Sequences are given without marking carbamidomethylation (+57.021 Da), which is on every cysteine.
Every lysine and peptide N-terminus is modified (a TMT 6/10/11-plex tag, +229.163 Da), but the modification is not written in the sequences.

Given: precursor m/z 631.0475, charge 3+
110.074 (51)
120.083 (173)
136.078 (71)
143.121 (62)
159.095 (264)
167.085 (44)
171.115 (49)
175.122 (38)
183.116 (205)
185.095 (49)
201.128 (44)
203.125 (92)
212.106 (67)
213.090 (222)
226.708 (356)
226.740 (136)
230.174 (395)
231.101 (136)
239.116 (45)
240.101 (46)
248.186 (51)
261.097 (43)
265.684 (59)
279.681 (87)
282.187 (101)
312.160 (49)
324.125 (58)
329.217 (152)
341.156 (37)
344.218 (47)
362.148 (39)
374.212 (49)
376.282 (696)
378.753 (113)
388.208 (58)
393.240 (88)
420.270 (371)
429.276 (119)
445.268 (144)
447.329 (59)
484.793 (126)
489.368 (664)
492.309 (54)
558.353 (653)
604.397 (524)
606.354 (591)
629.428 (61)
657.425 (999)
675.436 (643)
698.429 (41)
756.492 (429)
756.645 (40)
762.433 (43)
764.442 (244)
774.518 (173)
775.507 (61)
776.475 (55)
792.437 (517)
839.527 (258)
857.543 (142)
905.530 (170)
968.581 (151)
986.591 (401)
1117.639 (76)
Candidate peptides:
1. NTLVVTEMVADIK - near certain
Chemical formula: C78[13C]8H149N17[15N]2O25S
Mass error: +16.1 ppm
Bonds covered: 12 of 12
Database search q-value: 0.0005
Observed mass: 1890.121 Da
Residues whose order the peaks leave open: none
Peak assignments: 376.282 -> y1, 489.368 -> y2, 604.397 -> y3, 675.436 -> y4, 344.218 -> b1, 445.268 -> b2, 558.353 -> b3, 657.425 -> b4, 756.492 -> b5, 857.543 -> b6, 986.591 -> b7, 1117.639 -> b8, 329.217 -> y4-H2O²⁺, 378.753 -> y5-H2O²⁺, 839.527 -> b6-H2O, 968.581 -> b7-H2O, 629.428 -> a4, 143.121 -> VA-CO internal, 171.115 -> VA internal, 183.116 -> VT-H2O internal, 201.128 -> VT internal, 213.090 -> TE-H2O internal, 231.101 -> TE internal, 261.097 -> EM internal, 362.148 -> TEM internal, 230.174 -> intact tag

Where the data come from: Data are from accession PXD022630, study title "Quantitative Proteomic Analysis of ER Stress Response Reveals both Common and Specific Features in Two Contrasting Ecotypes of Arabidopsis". The sample was obtained from Arabidopsis thaliana. Recorded for this sample: material: whole seedlings. Digested with trypsin. Peptides were fragmented with HCD and the spectra were recorded on Q Exactive.